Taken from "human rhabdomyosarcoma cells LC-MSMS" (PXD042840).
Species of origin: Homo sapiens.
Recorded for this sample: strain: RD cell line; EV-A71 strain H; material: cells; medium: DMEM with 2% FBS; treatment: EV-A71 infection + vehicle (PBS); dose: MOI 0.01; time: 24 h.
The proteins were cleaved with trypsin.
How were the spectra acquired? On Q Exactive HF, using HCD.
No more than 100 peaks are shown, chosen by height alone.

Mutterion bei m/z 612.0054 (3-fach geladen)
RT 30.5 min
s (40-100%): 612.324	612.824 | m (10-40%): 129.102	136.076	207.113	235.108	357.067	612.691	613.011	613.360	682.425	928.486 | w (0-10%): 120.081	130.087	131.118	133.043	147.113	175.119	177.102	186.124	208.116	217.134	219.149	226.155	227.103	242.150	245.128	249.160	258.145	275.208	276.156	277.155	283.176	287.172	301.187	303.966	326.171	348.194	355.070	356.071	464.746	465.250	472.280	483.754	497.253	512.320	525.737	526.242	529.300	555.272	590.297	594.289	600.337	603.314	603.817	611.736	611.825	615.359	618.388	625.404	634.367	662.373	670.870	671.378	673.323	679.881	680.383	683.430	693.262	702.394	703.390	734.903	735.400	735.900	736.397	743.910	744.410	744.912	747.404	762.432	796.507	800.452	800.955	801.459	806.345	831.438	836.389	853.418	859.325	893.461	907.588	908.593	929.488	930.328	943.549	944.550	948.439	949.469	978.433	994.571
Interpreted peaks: {"147.113": "y1 +K", "275.208": "y2 +K", "618.388": "y5 +ETL", "943.549": "y8 +PLD", "472.280": "y8++", "615.359": "y11++ +TGK", "679.881": "y12++ +E", "743.910": "y13++ +Q", "800.452": "y14++ +L", "235.108": "b2 +AY", "348.194": "b3 +L", "129.102": "y1-H2O", "130.087": "y1-NH3", "670.870": "y12-H2O++", "734.903": "y13-H2O++", "735.400": "y13-NH3++", "207.113": "a2", "283.176": "GKP internal", "287.172": "TGK internal", "326.171": "PLD internal", "136.076": "Imm-Y", "208.116": "a2 isotope", "671.378": "y12-H2O++ isotope", "680.383": "y12++ isotope", "735.900": "y13-NH3++ isotope", "736.397": "y13-NH3++ 2nd isotope", "744.410": "y13++ isotope", "744.912": "y13++ 2nd isotope", "800.955": "y14++ isotope", "801.459": "y14++ 2nd isotope", "944.550": "y8 isotope"}
Peptide candidates:
* AYLQETGKPLDETLKK | very high
Calculated mass: 1832.9884 Da | Error: +3.3 ppm | Explained intensity: 25% | Bond coverage: 8 of 15 | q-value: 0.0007 | Neutral mass: 1832.994 Da | Residues whose order the peaks leave open: A1-Y2, T6-K8, P9-D11, E12-L14